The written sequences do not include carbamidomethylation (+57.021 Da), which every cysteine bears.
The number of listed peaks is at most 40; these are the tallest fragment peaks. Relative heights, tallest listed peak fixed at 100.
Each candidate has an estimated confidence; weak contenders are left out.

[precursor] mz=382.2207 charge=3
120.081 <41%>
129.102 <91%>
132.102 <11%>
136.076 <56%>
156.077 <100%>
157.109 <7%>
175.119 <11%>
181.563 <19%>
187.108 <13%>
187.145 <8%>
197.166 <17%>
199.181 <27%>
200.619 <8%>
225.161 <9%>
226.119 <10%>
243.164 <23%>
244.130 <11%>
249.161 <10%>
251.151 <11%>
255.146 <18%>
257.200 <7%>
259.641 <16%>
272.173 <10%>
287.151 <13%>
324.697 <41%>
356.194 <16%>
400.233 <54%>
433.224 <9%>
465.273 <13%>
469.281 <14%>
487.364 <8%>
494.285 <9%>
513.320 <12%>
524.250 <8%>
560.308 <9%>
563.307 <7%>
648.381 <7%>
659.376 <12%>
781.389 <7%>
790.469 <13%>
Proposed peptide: RKDIYITVH - confident, 99%
Mods: none | Calculated monoisotopic mass: 1143.6400 Da | Bond coverage: 6 of 8 | Precursor neutral mass: 1143.640 Da
Interpreted peaks:
136.076,Imm-Y
156.077,y1+
200.619,b3++
255.146,y2+
356.194,y3+
400.233,b3+
469.281,y4+
513.320,b4+

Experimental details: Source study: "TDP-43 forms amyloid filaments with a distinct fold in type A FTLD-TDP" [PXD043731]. Sample source (organism): Homo sapiens. The study determines cryo-EM structures of assembled TDP-43 filaments from prefrontal cortex of individuals with type A FTLD-TDP. Mass spectrometry of the sarkosyl-insoluble, pronase-treated filament fraction was used to identify post-translational modifications of assembled TDP-43. The two runs are STAGE-tip fractions of chymotryptic digests; there is no control group. The proteins underwent chymotrypsin digestion. Acquired on Orbitrap Eclipse with HCD.